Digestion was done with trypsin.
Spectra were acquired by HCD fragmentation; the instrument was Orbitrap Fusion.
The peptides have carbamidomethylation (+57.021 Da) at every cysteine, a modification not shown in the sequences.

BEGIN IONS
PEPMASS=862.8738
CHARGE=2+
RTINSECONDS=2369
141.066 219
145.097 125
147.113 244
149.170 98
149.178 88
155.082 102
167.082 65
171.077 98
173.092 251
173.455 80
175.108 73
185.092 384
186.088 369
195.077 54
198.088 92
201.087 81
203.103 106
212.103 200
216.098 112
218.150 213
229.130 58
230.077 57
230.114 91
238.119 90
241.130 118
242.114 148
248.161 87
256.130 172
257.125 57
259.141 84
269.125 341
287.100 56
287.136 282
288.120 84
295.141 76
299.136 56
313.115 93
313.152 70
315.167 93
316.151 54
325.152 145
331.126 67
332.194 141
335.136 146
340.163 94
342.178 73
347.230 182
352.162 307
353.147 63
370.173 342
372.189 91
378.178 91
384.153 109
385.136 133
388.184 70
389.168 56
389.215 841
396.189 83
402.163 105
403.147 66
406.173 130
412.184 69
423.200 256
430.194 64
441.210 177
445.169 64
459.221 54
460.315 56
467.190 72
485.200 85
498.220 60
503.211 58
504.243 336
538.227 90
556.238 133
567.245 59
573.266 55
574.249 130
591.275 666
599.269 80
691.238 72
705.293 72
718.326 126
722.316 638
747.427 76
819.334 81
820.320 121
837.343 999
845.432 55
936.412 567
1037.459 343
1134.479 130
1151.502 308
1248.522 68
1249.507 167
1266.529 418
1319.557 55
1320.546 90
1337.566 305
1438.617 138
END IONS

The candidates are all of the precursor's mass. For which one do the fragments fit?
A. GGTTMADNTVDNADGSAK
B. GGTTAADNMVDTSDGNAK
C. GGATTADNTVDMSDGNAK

Answer: C
Matched b and y ions: 4 for A, 16 for B and 20 for C.

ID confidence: 0.99
Marked peaks: 147.11 (y1+), 218.15 (y2+), 332.19 (y3+), 389.22 (y4+), 504.24 (y5+), 591.28 (y6+), 722.32 (y7+), 837.34 (y8+), 936.41 (y9+), 1037.46 (y10+), 1151.50 (y11+), 1266.53 (y12+), 1337.57 (y13+), 1438.62 (y14+), 186.09 (b3+), 287.14 (b4+), 388.18 (b5+), 459.22 (b6+), 574.25 (b7+), 1134.48 (b12+), 315.17 (y3-NH3+), 372.19 (y4-NH3+), 573.27 (y6-H2O+), 705.29 (y7-NH3+), 819.33 (y8-H2O+), 820.32 (y8-NH3+), 567.25 (y11-H2O++), 1248.52 (y12-H2O+), 1249.51 (y12-NH3+), 1319.56 (y13-H2O+), 1320.55 (y13-NH3+), 269.13 (b4-H2O+), 370.17 (b5-H2O+), 441.21 (b6-H2O+), 556.24 (b7-H2O+), 259.14 (a4+), 145.10 (int AT-CO), 155.08 (int AT-H2O), 173.09 (int AT), 175.11 (int TT-CO), 185.09 (int TT-H2O), 198.09 (int NT-H2O), 203.10 (int TT), 212.10 (int GAT-H2O), 216.10 (int NT), 230.08 (int DN), 230.11 (int GAT), 287.10 (int DGN), 288.12 (int TAD), 313.12 (int DNT-H2O), 316.15 (int TVD), 331.13 (int DNT), 389.17 (int TTAD), 402.16 (int TADN), 430.19 (int DNTV)